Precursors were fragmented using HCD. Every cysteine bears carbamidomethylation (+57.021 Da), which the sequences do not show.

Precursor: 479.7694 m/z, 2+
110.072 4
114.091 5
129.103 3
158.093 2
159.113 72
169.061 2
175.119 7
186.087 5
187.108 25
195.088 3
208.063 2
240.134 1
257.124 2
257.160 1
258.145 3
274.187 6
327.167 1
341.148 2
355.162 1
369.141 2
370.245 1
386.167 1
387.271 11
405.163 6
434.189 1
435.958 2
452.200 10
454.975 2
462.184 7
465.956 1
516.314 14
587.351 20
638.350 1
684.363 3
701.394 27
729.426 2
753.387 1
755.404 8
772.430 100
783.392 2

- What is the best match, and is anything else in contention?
  SVANAELVR
Confidence: 99%

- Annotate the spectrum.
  {"y1-NH3": 158.09, "a2": 159.11, "y1": 175.12, "AN internal": 186.09, "b2": 187.11, "b3-H2O": 240.13, "ANA internal": 257.12, "y2-NH3": 257.16, "b3": 258.15, "y2": 274.19, "b4-NH3": 355.16, "y3-NH3": 370.25, "ANAE internal": 386.17, "y3": 387.27, "y4": 516.31, "y5": 587.35, "y6-NH3": 684.36, "y6": 701.39, "y7-NH3": 755.40, "y7": 772.43}

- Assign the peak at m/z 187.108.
  Identity of m/z 187.108: b2 - the first 2 residues (SV), charge 1+.